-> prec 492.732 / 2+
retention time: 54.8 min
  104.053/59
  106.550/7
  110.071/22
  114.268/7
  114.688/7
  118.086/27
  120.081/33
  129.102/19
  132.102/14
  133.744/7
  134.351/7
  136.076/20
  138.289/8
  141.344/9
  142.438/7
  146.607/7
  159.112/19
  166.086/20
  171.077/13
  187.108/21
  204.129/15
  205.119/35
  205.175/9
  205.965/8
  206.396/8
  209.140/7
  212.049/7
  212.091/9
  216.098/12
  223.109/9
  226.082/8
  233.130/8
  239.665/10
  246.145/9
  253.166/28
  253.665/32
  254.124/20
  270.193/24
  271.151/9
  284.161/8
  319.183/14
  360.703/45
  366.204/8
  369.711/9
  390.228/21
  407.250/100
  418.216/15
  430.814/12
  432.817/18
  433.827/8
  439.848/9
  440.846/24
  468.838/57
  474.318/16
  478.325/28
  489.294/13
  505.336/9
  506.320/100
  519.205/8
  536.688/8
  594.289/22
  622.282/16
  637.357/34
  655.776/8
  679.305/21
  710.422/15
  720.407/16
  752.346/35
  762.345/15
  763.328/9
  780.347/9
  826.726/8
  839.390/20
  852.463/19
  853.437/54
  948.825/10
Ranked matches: {"NRYGMGTSV": "98%"}
Theoretical neutral mass: 983.4495 Da | Matched intensity: 18% | Cleavages seen: 5 of 8 | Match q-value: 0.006 | Protein: Pyruvate dehydrogenase E1 component subunit alpha, somatic form, mitochondrial (PDHA1, P08559) | Measured neutral mass: 983.449 Da | Order not shown by the fragments: N1-R2, Y3-M5
Interpreted peaks:
- immonium M, 104.053
- y2, 205.119
- y1, 118.086
- y2-H2O, 187.108
- b6, 679.305
- b2-NH3, 254.124
- immonium Y, 136.076
- b5, 622.282
- b7-H2O, 762.345
- b7-NH3, 763.328
- b2, 271.151
- b7, 780.347

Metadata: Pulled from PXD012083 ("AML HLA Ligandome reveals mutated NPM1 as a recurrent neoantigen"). Taxon: Homo sapiens. Sample details: material: peripheral blood mononuclear cells; clinical group: acute myeloid leukemia; extract: HLA-bound peptides (immunoprecipitation). The samples were not digested with a protease. The fragments were produced by HCD.